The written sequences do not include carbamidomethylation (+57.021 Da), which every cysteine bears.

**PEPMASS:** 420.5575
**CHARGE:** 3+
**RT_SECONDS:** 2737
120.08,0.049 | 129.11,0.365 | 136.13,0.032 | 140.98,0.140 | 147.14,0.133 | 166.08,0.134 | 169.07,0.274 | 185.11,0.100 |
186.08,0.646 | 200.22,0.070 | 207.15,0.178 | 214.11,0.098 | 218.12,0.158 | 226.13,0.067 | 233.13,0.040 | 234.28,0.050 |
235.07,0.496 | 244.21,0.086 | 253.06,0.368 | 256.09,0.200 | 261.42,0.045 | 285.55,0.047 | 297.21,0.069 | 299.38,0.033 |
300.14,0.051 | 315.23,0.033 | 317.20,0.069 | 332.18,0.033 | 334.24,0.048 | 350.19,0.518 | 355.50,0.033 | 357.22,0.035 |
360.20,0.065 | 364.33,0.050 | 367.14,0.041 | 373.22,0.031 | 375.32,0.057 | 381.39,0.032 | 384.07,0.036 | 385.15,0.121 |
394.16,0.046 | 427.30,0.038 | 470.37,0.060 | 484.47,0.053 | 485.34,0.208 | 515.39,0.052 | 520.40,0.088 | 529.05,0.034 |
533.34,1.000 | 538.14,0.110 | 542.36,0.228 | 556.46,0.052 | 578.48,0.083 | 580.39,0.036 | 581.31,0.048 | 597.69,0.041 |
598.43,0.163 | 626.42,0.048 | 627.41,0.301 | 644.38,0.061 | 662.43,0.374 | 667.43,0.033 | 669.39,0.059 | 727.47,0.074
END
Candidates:
1. GKPSDLEESVAK [very strong, 99%]
Calculated mass: 1258.6405 Da
Precursor error: +8.1 ppm
Bond coverage: 7 of 11
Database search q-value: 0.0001
Stretches of unproven order: G1-K2, P3-D5, E8-S9
What each peak is:
y5	533.34
b2	186.08
y6	662.43
y1-H2O	129.11
b2-NH3	169.07
b5	485.34
b6	598.43
y2	218.12
y1	147.14
y10²⁺	538.14
b7	727.47
y3	317.20
b7²⁺	364.33

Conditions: Sample source (organism): Leishmania donovani. The sample: strain: HU3; material: promastigote cells; time: mid-logarithmic growth phase; medium: RPMI with 10% fetal bovine serum and hemin. The sample was digested using trypsin. What were the spectra measured on? LTQ Orbitrap Velos. MS2 resolution: low (0.5 m/z tolerance).